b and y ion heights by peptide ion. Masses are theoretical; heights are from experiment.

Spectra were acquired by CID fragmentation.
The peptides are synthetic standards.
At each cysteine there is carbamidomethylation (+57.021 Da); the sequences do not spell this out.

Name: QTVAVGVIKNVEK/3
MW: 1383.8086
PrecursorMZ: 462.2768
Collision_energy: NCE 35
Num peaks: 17
147.113 2 y1
230.114 2 b2
276.155 2 y2
309.184 2 y5++
365.727 5 y6++
375.224 1 y3
415.261 2 y7++
443.771 100 y8++
493.306 28 y9++
528.824 36 y10++
556.309 1 b6
578.358 29 y11++
617.362 5 y5
619.859 4 b12++
628.882 5 y12++
655.377 1 b7
730.446 3 y6

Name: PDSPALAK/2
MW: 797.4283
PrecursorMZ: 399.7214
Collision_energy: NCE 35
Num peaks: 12
147.113 11 y1
213.087 49 b2
218.150 10 y2
300.119 19 b3
331.234 10 y3
351.195 3 y7++
468.209 5 b5
499.324 33 y5
581.293 6 b6
586.356 100 y6
652.330 10 b7
701.383 59 y7

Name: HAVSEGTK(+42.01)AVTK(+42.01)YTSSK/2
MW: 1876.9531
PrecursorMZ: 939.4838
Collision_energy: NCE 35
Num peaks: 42
308.172 10 b3
321.177 4 y3
395.204 5 b4
422.225 34 y4
462.233 3 b9++
511.767 6 b10++
524.246 19 b5
581.268 4 b6
585.288 36 y5
598.830 6 y10++
647.344 3 b12++
649.354 17 y11++
677.864 8 y12++
682.315 21 b7
728.875 10 b13++
742.386 5 y13++
755.393 48 y6
779.399 4 b14++
785.902 12 y14++
822.915 4 b15++
835.436 18 y15++
852.421 55 b8
856.441 97 y7
866.431 11 b16++
870.954 12 y16++
923.458 53 b9
955.509 51 y8
1022.527 89 b10
1026.547 81 y9
1123.574 28 b11
1196.652 28 y10
1293.680 42 b12
1297.700 21 y11
1354.721 100 y12
1456.743 52 b13
1483.764 20 y13
1557.791 12 b14
1570.796 97 y14
1644.823 6 b15
1669.864 71 y15
1731.855 3 b16
1740.901 8 y16

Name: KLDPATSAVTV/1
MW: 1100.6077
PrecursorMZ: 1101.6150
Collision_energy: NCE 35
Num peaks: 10
357.213 4 b3
454.266 2 b4
525.303 11 b5
577.319 1 y6
626.351 9 b6
713.383 9 b7
745.409 54 y8
784.420 24 b8
883.488 100 b9
984.536 39 b10

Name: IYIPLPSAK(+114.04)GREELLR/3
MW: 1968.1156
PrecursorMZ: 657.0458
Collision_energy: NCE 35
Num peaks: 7
277.155 11 b2
390.239 4 b3
600.376 1 b5
685.381 4 y11++
790.449 100 y13++
846.991 7 y14++
928.523 2 y15++

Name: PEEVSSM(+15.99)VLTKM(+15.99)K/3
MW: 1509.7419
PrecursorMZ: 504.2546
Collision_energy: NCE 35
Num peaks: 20
227.103 25 b2
294.148 8 y2
318.691 4 y5++
356.145 12 b3
368.225 4 y6++
422.243 8 y3
441.743 8 y7++
455.214 17 b4
485.259 12 y8++
523.291 33 y4
528.775 21 y9++
542.246 8 b5
578.309 42 y10++
636.375 33 y5
642.831 92 y11++
682.825 4 b12++
707.352 100 y12++
735.443 12 y6
776.313 17 b7
875.382 12 b8

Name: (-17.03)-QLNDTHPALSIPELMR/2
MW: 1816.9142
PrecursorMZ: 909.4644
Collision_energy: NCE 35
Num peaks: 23
419.243 3 y3
454.193 1 b4
555.241 7 b5
563.818 1 y10++
632.348 3 y11++
645.339 28 y5
682.871 9 y12++
692.300 23 b6
740.385 2 y13++
758.423 7 y6
789.353 1 b7
797.406 2 y14++
845.455 18 y7
860.390 6 b8
958.539 8 y8
973.474 11 b9
1029.576 6 y9
1060.506 4 b10
1126.629 100 y10
1173.590 7 b11
1263.688 4 y11
1399.685 2 b13
1643.810 2 b15